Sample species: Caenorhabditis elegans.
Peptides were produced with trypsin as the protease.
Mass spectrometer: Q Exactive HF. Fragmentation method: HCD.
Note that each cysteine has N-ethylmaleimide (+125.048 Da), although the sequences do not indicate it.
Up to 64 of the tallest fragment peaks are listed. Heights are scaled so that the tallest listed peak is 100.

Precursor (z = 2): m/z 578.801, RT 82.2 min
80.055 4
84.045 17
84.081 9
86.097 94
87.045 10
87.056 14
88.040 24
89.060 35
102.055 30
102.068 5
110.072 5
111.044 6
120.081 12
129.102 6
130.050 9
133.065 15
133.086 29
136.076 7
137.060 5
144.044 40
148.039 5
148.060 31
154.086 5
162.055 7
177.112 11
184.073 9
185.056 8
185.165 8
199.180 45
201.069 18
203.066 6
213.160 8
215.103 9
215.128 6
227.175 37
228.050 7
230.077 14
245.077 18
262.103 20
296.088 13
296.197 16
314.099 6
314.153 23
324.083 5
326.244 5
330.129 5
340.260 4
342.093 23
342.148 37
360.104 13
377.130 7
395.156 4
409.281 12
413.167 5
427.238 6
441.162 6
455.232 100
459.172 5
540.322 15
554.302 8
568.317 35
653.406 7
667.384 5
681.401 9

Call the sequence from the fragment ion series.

Neutral mass 1155.587 Da (precursor m/z 578.801, 2+).

y series (read from the C-terminus; start 19.018, water plus a proton):
y1 148.060: +129.042 = E
y2 262.103: +114.043 = N
y3 377.130: +115.027 = D
From the end of the y ladder to the whole peptide (MH+): 779.46 = an unresolved gap

b series, N-terminal end first, starting from the mass of a proton (1.007):
b2 227.175: +226.168 = maybe L/I + L/I
b3 455.232: +228.057 = C(+125.05)
b4 568.317: +113.085 = L/I
b5 681.401: +113.084 = L/I

Between the cleavages of b 681.401 and y 377.130, by the precursor mass: 99.07 = V

Result: [gap 226.168]CLLVDNE, incomplete where a mass is shown. L = Leu or Ile.

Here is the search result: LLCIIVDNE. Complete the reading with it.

226.168 = LL (calculated 226.168)
The peptide's calculated mass is 1155.585 Da.

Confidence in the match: very high
Fragment assignments: 84.045 = Imm-E-H2O, 86.097 = Imm-L/I, 87.056 = Imm-N, 88.040 = Imm-D, 102.055 = Imm-E, 130.050 = y1-H2O, 148.060 = y1, 185.165 = internal-IV-CO, 199.180 = a2, 213.160 = internal-IV, 215.103 = internal-VD, 227.175 = b2, 230.077 = internal-DN, 245.077 = y2-NH3, 262.103 = y2, 314.153 = internal-LC-CO, 326.244 = internal-IIV, 342.148 = internal-LC, 360.104 = y3-NH3, 377.130 = y3, 427.238 = a3, 455.232 = b3, 459.172 = y4-NH3, 540.322 = a4, 554.302 = internal-CIIV, 568.317 = b4, 653.406 = a5, 681.401 = b5